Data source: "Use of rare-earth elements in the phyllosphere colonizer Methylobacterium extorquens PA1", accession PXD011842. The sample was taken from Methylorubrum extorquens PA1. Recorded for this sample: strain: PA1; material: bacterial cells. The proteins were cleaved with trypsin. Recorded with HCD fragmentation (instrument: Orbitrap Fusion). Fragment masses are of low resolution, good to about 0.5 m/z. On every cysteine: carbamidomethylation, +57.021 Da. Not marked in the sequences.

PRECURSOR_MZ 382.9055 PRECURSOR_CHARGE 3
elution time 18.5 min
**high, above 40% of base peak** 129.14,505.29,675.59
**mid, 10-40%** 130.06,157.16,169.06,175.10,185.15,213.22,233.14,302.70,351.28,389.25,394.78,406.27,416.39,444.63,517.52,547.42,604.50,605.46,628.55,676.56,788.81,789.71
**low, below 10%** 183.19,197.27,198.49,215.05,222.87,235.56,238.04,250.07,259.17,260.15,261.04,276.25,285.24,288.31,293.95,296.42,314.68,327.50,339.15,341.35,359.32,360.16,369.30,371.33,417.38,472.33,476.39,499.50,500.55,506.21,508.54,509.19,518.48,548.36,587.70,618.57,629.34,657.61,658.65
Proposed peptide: MKVIASTLRK (confidence 99%)
Mods: none | Chemical formula: C50H95N15O13S | Precursor error: -0.7 ppm | Backbone bonds with an ion: 7 of 9 | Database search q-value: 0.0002 | Protein: Elongation factor P (efp, B7KT38) | Measured neutral mass: 1145.695 Da | Order not shown by the fragments: L8-K10
Identified fragments:
129.14 y1-H2O
302.70 y5^2+
341.35 b3-H2O
359.32 b3
394.78 y7^2+
416.39 y3
444.63 y8^2+
508.54 y9^2+
517.52 y4
518.48 y4 M+1
604.50 y5
605.46 y5 M+1
675.59 y6
676.56 y6 M+1